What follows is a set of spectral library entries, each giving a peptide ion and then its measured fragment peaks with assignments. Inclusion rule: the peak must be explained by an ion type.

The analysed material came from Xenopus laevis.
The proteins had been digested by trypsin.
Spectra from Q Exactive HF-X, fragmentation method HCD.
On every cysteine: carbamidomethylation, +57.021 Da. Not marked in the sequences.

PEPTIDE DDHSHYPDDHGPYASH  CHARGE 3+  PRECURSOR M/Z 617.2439
110.071	100	immonium H
136.076	15	immonium Y
156.077	76	y1
207.113	26	int(YA-CO)
225.098	29	y2-H2O
235.107	18	int(YA)
243.109	21	y2
253.093	8	int(DH)
261.123	5	int(YP)
273.134	6	int(HY-CO)
301.130	8	int(HY)
314.145	9	y3
350.109	7	b3-H2O
368.119	16	b3
384.673	9	y7 2+
388.161	7	int(SHY)
442.188	5	y8 2+
455.152	10	b4
541.693	6	b9 2+
548.230	9	y10 2+
564.214	7	a5
574.200	8	b5-H2O
574.262	12	y5
592.210	10	b5
611.240	5	p-H2O 3+
611.574	8	p-NH3 3+
631.283	22	y6
638.732	6	b11 2+
727.276	7	a6
755.274	17	b6
967.357	6	b8
1082.380	8	b9
1095.448	9	y10
Reliability: 0.99

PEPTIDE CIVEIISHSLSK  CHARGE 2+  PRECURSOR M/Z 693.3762
102.055	5	immonium E
110.071	6	immonium H
129.102	31	y1-H2O
130.086	10	y1-NH3
133.043	22	a1
147.113	18	y1
234.145	4	y2
246.127	100	a2
274.122	43	b2
345.194	3	a3
373.190	9	b3
434.260	6	y4
502.234	9	b4
556.816	6	y10 2+
571.319	5	y5
658.350	17	y6
771.434	12	y7
884.518	8	y8
1013.561	23	y9
1112.632	24	y10
Reliability: 0.99